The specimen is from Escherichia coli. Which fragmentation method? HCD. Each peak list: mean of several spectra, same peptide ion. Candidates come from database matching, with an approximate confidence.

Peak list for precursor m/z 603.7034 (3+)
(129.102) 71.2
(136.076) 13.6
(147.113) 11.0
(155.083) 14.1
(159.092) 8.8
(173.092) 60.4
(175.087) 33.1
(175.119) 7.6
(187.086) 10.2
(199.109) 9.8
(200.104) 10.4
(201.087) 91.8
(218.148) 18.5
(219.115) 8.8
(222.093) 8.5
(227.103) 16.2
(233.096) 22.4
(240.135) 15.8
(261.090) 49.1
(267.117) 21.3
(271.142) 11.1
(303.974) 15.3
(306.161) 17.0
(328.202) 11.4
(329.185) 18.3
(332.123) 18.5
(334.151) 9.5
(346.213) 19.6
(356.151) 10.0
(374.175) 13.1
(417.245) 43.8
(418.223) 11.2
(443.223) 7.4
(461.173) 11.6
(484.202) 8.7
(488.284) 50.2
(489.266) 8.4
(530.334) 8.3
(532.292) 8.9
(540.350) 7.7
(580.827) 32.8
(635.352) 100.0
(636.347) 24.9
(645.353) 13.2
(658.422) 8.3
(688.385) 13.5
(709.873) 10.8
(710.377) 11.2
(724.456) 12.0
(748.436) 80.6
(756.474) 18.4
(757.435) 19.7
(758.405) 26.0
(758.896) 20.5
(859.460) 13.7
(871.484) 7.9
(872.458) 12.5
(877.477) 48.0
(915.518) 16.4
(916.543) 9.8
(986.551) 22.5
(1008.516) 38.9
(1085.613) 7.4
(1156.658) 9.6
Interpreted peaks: 175.119 (y1) | 240.135 (b2-NH3) | 417.245 (y3) | 530.334 (y4) | 540.350 (b5) | 658.422 (y5) | 724.456 (b7) | 915.518 (y8) | 986.551 (y9) | 1085.613 (y10) | 1156.658 (y11)
Possible identities:
1. KQVAILAVAGAEKIIER 90%
Formula: C81H145N23O23
Theoretical neutral mass: 1808.0884 Da
Intensity explained: 11%
Taxon: Escherichia coli
Residues whose order the peaks leave open: K1-I5, G10-E12, I15-E16